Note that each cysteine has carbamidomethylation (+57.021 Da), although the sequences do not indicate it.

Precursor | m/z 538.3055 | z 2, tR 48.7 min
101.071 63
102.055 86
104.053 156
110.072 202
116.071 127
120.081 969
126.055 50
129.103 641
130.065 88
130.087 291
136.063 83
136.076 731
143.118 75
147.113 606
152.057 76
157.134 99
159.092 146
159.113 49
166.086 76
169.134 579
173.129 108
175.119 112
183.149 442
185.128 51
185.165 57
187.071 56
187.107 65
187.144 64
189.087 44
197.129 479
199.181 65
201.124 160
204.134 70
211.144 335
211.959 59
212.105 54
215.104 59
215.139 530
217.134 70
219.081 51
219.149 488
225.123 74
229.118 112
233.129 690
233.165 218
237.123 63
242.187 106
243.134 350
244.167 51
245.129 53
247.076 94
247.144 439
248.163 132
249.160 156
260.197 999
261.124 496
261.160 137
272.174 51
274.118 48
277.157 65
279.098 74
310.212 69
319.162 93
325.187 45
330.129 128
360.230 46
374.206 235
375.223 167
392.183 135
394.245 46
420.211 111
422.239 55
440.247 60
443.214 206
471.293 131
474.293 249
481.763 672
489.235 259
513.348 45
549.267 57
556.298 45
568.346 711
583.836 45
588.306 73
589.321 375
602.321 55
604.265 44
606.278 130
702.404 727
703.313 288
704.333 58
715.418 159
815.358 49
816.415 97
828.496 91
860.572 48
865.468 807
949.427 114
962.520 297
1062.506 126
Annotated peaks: {"y1 +K": 147.113, "y2 +L": 260.197, "y3 +D": 375.223, "y4 +V": 474.293, "y5 +D": 589.321, "y6 +L": 702.404, "y7 +Y": 865.468, "y8 +P": 962.520, "y8++": 481.763, "b2 +LP": 211.144, "b3 +Y": 374.206, "b5 +LD": 602.321, "b7 +VD": 816.415, "y1-H2O": 129.103, "y1-NH3": 130.087, "y2-H2O": 242.187, "a2": 183.149, "DVD internal": 330.129, "YLD internal": 392.183, "LDVD internal": 443.214, "PYLD internal": 489.235, "PYLDV internal": 588.306, "immonium Y": 136.076}
Shortlist: {"LPYLDVDLK": 0.99}
Modifications: none
Elemental formula: C51H82N10O15
Monoisotopic mass: 1074.5961 Da
Intensity explained: 43%
Cleavages seen: 8 of 8
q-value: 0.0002
Termini: one end was not made by the enzyme
Order taken from the database: none

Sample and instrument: The sample is from Saccharomyces cerevisiae. Conditions of this sample: material: affinity-purified protein complexes from cell lysate; medium: YPD rich medium; time: grown to OD600 1.0; extract: anti-FLAG or IgG bead affinity purification, on-bead trypsin digest. The digest was prepared with trypsin. The measurements used Q Exactive HF as the mass spectrometer and HCD for fragmentation.